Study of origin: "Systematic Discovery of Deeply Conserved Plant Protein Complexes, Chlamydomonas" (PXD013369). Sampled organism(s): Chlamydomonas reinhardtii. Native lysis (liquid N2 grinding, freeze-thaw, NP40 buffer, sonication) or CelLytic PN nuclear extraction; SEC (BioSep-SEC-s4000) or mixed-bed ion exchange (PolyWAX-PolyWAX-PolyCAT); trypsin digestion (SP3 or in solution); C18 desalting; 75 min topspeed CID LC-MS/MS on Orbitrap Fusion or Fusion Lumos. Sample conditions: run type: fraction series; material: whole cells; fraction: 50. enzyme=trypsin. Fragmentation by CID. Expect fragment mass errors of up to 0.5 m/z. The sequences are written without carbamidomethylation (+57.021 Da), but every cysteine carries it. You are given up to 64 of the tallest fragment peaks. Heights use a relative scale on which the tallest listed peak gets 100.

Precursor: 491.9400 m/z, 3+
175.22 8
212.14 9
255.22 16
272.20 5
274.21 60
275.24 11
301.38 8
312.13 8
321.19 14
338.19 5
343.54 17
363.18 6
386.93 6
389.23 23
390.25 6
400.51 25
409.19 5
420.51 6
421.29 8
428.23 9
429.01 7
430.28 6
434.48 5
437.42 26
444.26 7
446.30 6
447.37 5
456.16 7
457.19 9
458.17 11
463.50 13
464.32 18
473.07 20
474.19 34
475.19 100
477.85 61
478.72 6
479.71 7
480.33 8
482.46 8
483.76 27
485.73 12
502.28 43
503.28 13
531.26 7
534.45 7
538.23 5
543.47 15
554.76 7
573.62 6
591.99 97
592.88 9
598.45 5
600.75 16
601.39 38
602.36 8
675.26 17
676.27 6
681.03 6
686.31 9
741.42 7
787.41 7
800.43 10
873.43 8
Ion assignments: 175.22 is y1+ +R; 274.21 is y2+ +V; 389.23 is y3+ +D; 502.28 is y4+ +L; 601.39 is y5+ +V; 400.51 is y7++ +PT; 681.03 is y11++; 675.26 is b5+; 338.19 is b5++; 386.93 is b6++ +P; 873.43 is b7+ +T; 437.42 is b7++; 543.47 is b9++ +VL; 600.75 is b10++ +D; 428.23 is b7-H2O++; 477.85 is b8-H2O++; 591.99 is b10-H2O++; 390.25 is y3+ isotope; 503.28 is y4+ isotope; 602.36 is y5+ isotope; 676.27 is b5+ isotope
Ranked matches:
- IFREEPTVLDVR, probability 99%
PTMs: none
Formula: C66H108N18O20